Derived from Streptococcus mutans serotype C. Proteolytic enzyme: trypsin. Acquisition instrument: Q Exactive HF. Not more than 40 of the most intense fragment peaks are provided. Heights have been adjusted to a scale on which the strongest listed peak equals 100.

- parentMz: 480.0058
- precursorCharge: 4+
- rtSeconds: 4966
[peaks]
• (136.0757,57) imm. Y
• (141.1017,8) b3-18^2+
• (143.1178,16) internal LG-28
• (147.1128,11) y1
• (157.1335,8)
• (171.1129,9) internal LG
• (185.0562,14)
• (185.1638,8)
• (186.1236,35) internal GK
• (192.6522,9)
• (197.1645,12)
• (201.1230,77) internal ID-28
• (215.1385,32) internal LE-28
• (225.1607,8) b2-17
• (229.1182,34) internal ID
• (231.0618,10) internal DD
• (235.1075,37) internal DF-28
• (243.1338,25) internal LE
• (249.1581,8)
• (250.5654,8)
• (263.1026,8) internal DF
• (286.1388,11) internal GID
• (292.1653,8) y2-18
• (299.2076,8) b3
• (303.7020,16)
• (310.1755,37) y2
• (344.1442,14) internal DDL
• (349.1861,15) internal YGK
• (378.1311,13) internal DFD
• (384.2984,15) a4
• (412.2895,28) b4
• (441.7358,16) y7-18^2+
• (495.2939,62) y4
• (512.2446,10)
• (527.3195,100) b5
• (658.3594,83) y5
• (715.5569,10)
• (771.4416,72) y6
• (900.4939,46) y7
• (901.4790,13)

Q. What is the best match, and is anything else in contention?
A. KLGIDFDDLELYGKYK (99%)

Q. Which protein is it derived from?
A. Formate--tetrahydrofolate ligase (fhs, A0AAX1K3Y7), residues 22 to 37.

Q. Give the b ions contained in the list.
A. b3, b4 and b5.

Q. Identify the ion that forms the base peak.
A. The ion observed at m/z 527.3195 is b5. It represents the first 5 residues (KLGID), charge 1+.

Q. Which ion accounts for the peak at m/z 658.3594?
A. The annotation at m/z 658.3594 is y5, which stands for the last 5 residues (YGKYK), charge 1+.